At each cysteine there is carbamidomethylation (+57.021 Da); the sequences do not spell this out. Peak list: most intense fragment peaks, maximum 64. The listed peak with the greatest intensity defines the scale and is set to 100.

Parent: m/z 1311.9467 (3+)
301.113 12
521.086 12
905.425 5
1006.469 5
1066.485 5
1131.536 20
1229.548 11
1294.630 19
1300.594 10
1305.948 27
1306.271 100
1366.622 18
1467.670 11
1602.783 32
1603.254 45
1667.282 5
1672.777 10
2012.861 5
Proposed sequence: NGEWDKGTLTEDNVLHISEGSTALHYGQQCFEGLK - 90%
Molecular formula: C170H257N47O59S
Mass error: -2.4 ppm
Intensity explained: 75%
Cleavages seen: 9 of 34
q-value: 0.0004
Source protein: Branched-chain-amino-acid aminotransferase (ilvE, Q88H54)
Observed mass: 3932.818 Da
Order taken from the database: N1-E3, W4-K6, G7-D12, N13-L15, S18-L24, G27-K35
Labelled peaks: 1306.271 is precursor-NH3³⁺, 1602.783 is y29²⁺, 1305.948 is precursor-H2O³⁺, 1131.536 is y20²⁺, 1294.630 is y23²⁺, 1366.622 is y11, 301.113 is b3, 1229.548 is y10, 1672.777 is b15, 905.425 is b16²⁺, 1066.485 is y9, 1006.469 is y18²⁺

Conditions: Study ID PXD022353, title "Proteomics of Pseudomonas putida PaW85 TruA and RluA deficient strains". Derived from Pseudomonas putida KT2440. Protein digestion was performed with trypsin. Instrument used: LTQ Orbitrap XL.